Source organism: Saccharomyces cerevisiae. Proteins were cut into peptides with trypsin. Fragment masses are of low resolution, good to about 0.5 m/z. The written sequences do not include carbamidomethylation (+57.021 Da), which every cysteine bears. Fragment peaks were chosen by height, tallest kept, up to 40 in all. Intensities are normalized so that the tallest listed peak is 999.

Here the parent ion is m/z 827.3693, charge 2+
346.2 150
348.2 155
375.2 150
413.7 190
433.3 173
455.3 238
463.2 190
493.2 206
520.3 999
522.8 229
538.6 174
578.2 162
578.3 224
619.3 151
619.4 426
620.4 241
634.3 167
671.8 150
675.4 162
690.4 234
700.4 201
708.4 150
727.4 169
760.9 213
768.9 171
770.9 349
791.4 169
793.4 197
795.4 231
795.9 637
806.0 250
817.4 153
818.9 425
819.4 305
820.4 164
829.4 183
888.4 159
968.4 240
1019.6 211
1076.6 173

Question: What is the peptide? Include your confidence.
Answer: LM[Oxidation]SDDGDITAVSSGNR
Estimated probability: 0.99

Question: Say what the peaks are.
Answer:
520.3 y5
619.4 y6
770.9 y15++
690.4 y7
578.3 b5
1019.6 y10
463.2 b4
433.3 y4
1076.6 y11
791.4 y8
348.2 b3
346.2 y3

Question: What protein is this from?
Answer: NADPH--cytochrome P450 reductase (NCP1, P16603), residues 33 to 48.